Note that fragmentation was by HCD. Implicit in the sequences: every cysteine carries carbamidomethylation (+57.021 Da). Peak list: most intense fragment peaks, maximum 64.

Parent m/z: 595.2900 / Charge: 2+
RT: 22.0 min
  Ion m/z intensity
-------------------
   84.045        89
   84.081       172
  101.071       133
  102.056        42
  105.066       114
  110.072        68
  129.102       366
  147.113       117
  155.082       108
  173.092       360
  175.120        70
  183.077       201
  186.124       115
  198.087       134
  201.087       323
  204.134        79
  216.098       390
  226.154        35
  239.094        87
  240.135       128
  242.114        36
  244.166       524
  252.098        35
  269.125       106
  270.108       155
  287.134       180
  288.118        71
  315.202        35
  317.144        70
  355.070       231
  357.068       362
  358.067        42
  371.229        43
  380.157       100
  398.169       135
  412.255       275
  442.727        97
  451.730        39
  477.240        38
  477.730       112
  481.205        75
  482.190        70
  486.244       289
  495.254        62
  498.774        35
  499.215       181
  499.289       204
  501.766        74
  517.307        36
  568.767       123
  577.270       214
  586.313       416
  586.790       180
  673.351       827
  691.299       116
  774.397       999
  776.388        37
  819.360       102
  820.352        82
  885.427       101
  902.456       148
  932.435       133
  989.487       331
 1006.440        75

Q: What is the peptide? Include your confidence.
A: EASQTSSSPAPK, 0.99

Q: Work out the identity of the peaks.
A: Imm-E-H2O 84.045, Imm-K-NH3 84.081, Imm-Q 101.071, a1+ 102.056, y1-H2O+ 129.102, y1+ 147.113, a2+ 173.092, b2-H2O+ 183.077, internal SQ-H2O 198.087, b2+ 201.087, internal SQ 216.098, y2-H2O+ 226.154, y2+ 244.166, internal ASQ-H2O 269.125, b3-H2O+ 270.108, internal ASQ 287.134, b3+ 288.118, y3+ 315.202, internal SQT 317.144, b4-H2O+ 398.169, y4+ 412.255, y9-H2O++ 442.727, y9++ 451.730, y10-H2O++ 486.244, b5-H2O+ 499.215, y5+ 499.289, y6+ 586.313, y7+ 673.351, y8+ 774.397, y9-NH3+ 885.427, y9+ 902.456, y10+ 989.487